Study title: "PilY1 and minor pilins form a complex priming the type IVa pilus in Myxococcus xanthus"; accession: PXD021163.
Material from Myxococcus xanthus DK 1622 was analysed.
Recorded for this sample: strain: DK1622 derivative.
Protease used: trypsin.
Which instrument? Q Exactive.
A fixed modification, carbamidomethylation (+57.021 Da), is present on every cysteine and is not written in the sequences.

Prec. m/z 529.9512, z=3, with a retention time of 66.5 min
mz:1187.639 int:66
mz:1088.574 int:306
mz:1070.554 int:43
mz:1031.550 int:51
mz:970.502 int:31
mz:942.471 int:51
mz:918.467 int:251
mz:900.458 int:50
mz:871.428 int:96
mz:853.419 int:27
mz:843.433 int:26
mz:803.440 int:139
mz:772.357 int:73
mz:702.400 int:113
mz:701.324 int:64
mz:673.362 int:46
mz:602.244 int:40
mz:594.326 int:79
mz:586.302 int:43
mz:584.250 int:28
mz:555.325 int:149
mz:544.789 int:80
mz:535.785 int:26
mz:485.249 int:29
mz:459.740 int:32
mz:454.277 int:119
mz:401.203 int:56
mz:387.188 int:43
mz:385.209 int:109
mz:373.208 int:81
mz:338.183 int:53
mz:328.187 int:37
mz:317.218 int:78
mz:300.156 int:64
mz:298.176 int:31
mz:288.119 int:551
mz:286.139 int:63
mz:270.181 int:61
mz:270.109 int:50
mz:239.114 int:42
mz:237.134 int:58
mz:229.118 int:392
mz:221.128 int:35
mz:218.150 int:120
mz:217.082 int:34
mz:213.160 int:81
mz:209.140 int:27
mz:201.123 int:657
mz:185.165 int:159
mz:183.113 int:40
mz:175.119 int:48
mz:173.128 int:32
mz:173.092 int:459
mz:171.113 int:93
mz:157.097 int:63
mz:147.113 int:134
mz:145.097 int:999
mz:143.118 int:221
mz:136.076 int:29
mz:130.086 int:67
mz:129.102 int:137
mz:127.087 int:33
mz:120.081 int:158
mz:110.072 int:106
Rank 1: TADIVGLDTFTHVAK
Confidence: 99%
Mods: none
Monoisotopic mass: 1586.8304 Da
Precursor mass error: +0.8 ppm
Matched intensity: 90%
Organism: Myxococcus xanthus
Neutral mass: 1586.832 Da
What each peak is: imm(H) at 110.07 | imm(F) at 120.08 | y1-H2O at 129.10 | y1-NH3 at 130.09 | internal GL-CO at 143.12 | a2 at 145.10 | y1 at 147.11 | internal VG at 157.10 | internal GL at 171.11 | b2 at 173.09 | internal IV-CO at 185.17 | y2-NH3 at 201.12 | internal HV-CO at 209.14 | internal IV at 213.16 | internal DT at 217.08 | y2 at 218.15 | internal DI at 229.12 | internal HV at 237.13 | internal TH at 239.11 | b3-H2O at 270.11 | internal IVG at 270.18 | internal GLD at 286.14 | b3 at 288.12 | internal ADI at 300.16 | y3 at 317.22 | internal DIV at 328.19 | internal THV at 338.18 | a4 at 373.21 | internal DIVG at 385.21 | internal GLDT at 387.19 | b4 at 401.20 | y4 at 454.28 | y8 2+ at 459.74 | internal FTHV at 485.25 | y10-H2O 2+ at 535.79 | y10 2+ at 544.79 | y5 at 555.33 | y11 2+ at 594.33 | y6 at 702.40 | y7 at 803.44 | y8-H2O at 900.46 | y8 at 918.47 | y9 at 1031.55 | y10-H2O at 1070.55 | y10 at 1088.57 | y11 at 1187.64